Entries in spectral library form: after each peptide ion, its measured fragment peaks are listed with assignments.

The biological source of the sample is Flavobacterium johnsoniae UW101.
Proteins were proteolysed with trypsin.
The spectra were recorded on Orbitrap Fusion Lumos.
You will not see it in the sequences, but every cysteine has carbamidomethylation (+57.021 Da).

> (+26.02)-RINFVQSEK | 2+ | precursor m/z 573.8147
129.102 (Intensität 23) = y1-H2O
130.086 (Intensität 18) = y1-NH3
147.112 (Intensität 34) = y1
169.133 (Intensität 6)
173.128 (Intensität 100)
183.124 (Intensität 4) = b1
201.123 (Intensität 19)
240.134 (Intensität 6)
246.181 (Intensität 8)
258.144 (Intensität 14) = y2-H2O
276.155 (Intensität 6) = y2
328.697 (Intensität 5) = b5^2
361.208 (Intensität 7)
363.187 (Intensität 22) = y3
474.219 (Intensität 6) = y4-NH3
490.249 (Intensität 5)
491.246 (Intensität 7) = y4
544.292 (Intensität 9)
557.318 (Intensität 24) = b4
564.811 (Intensität 9) = precursor-H2O^2
565.304 (Intensität 13) = precursor-NH3^2
590.314 (Intensität 5) = y5
603.334 (Intensität 10)
628.391 (Intensität 13) = a5
656.386 (Intensität 40) = b5
702.256 (Intensität 8)
722.331 (Intensität 12)
756.449 (Intensität 10) = a6
775.381 (Intensität 15)
784.444 (Intensität 37) = b6
843.480 (Intensität 11) = a7
851.423 (Intensität 7) = y7
853.464 (Intensität 8) = b7-H2O
871.473 (Intensität 24) = b7
890.406 (Intensität 8)
947.428 (Intensität 79)
964.508 (Intensität 6) = y8
972.522 (Intensität 22) = a8
1000.518 (Intensität 38) = b8
1018.530 (Intensität 8)
Reliability: high

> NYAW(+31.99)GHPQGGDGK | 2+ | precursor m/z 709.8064
129.102 (Intensität 12) = y1-H2O
130.065 (Intensität 21)
136.075 (Intensität 13) = immonium Y
147.113 (Intensität 5) = y1
204.134 (Intensität 31) = y2
226.119 (Intensität 6) = internal PQ
232.060 (Intensität 5)
233.092 (Intensität 6)
249.087 (Intensität 6)
250.119 (Intensität 49) = a2
261.087 (Intensität 5) = b2-NH3
266.114 (Intensität 8)
275.066 (Intensität 5)
278.113 (Intensität 36) = b2
292.093 (Intensität 16)
312.178 (Intensität 14)
349.151 (Intensität 22) = b3
433.204 (Intensität 21) = y5
455.188 (Intensität 12) = internal PQGGD
544.238 (Intensität 5) = y6-NH3
561.261 (Intensität 5) = y6
571.251 (Intensität 6) = y11^2
623.280 (Intensität 5)
640.304 (Intensität 10) = y7-H2O
649.270 (Intensität 5)
658.316 (Intensität 100) = y7
733.304 (Intensität 7) = a6
761.301 (Intensität 8) = b6
777.362 (Intensität 5) = y8-H2O
795.375 (Intensität 9) = y8
852.395 (Intensität 22) = y9
890.371 (Intensität 5)
980.451 (Intensität 5)
1036.451 (Intensität 6)
1054.448 (Intensität 5)
1070.464 (Intensität 8) = y10
1125.504 (Intensität 5)
1126.507 (Intensität 9)
1141.499 (Intensität 14) = y11
1215.481 (Intensität 6) = b11
Reliability: high

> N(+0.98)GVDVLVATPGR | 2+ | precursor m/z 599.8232
110.071 (Intensität 16)
120.080 (Intensität 11)
129.102 (Intensität 56)
129.107 (Intensität 9)
136.075 (Intensität 34)
173.055 (Intensität 11) = b2
175.086 (Intensität 9)
175.118 (Intensität 21) = y1
186.087 (Intensität 13)
187.108 (Intensität 12) = internal VD-CO
199.180 (Intensität 9)
201.122 (Intensität 9)
213.159 (Intensität 28) = internal VL
215.101 (Intensität 17) = internal VD
223.154 (Intensität 10)
226.118 (Intensität 20)
228.134 (Intensität 13)
244.129 (Intensität 13) = a3
257.124 (Intensität 10)
272.123 (Intensität 18) = b3
279.198 (Intensität 9)
311.171 (Intensität 9)
312.167 (Intensität 15) = y3-NH3
329.193 (Intensität 31) = y3
341.145 (Intensität 23)
356.182 (Intensität 10)
369.140 (Intensität 22) = b4-H2O
387.150 (Intensität 46) = b4
430.240 (Intensität 34) = y4
449.527 (Intensität 9)
458.224 (Intensität 17) = a5
483.265 (Intensität 11) = y5-H2O
486.219 (Intensität 28) = b5
501.277 (Intensität 64) = y5
571.308 (Intensität 10)
689.277 (Intensität 9)
713.429 (Intensität 100) = y7
812.500 (Intensität 30) = y8
842.504 (Intensität 14)
927.524 (Intensität 64) = y9
Reliability: very high